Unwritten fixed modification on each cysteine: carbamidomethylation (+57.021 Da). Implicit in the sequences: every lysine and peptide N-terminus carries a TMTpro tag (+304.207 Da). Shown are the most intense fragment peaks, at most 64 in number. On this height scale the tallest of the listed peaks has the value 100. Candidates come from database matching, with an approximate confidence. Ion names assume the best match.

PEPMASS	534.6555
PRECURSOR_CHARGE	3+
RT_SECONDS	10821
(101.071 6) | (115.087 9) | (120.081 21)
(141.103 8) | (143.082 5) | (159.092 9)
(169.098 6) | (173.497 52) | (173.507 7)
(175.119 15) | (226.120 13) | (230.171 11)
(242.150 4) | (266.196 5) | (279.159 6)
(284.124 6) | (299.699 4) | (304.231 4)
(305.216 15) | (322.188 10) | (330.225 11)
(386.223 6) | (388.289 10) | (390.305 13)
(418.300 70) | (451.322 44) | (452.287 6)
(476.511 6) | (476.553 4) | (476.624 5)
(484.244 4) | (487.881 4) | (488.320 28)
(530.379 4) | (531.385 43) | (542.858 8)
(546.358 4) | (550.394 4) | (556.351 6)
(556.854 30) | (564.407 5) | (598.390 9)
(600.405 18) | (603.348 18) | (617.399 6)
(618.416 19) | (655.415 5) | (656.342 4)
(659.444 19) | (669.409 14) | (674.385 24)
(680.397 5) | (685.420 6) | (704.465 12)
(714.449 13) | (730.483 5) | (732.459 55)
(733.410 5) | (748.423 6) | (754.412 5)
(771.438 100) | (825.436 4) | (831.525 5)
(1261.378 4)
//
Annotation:
y(1) +R 175.12
y(4) +SLI 488.32
y(5) +D 603.35
y(6) +A 674.39
y(7) +P 771.44
y(7)++ 386.22
b(1) +I 418.30
b(2) +I 531.39
b(3) +S 618.42
b(4) +N 732.46
b(5) +V 831.53
y(7)-NH3 754.41
b(3)-H2O 600.41
b(4)-H2O 714.45
a(1) 390.31
a(4) 704.47
internal PA-CO 141.10
internal PA 169.10
internal PAD 284.12
internal PADSL 484.24
tag ion 305.22
Proposed sequence: IISNVPADSLIR
Conf.: near certain, 99%
Could also be: none
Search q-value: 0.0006
Protein match: Tyrosine-protein kinase BAZ1B (Baz1b, Q9Z277)
Position in protein: 232-243
Neutral mass: 1600.945 Da
Order not fixed by the main ion series: S9-I11

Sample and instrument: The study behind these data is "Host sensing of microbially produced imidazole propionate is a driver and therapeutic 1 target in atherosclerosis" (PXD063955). The sample is from Mus musculus. The digesting enzyme was trypsin. MS/MS on Orbitrap Fusion, fragmentation by HCD.